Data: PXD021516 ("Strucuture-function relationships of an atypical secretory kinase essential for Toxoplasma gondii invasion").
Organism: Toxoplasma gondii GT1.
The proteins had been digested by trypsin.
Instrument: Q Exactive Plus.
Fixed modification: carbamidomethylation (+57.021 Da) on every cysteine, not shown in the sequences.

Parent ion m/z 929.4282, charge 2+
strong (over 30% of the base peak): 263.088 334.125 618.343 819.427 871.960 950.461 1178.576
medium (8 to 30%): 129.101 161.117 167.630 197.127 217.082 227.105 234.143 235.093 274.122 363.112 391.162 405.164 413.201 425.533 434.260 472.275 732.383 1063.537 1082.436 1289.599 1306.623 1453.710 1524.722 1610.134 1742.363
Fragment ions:
234.14 y2 +SK
434.26 y4 +SI
618.34 y6 +PS
732.38 y7 +N
819.43 y8 +S
950.46 y9 +M
1063.54 y10 +I
1178.58 y11 +D
1306.62 y12 +Q
1453.71 y13 +F
1524.72 y14 +A
263.09 b2 +MM
334.13 b3 +A
405.16 b4 +A
129.10 y1-H2O
1289.60 y12-NH3
235.09 a2
274.12 internal-MAA
391.16 internal-FQD
Putative peptide: MMAAFQDIMSNPSSISK (prob. 0.99)
Modified residues: none | Elemental formula: C78H128N20O26S3 | Theoretical neutral mass: 1856.8471 Da | Mass error: -2.8 ppm | Share of listed intensity explained: 74% | Source protein: Hsp70 interacting protein HIP (TGGT1_232660, S7WBV4) | Residues: 376-392 | Neutral mass: 1856.842 Da | Order taken from the database: P12-S13, S14-I15, S16-K17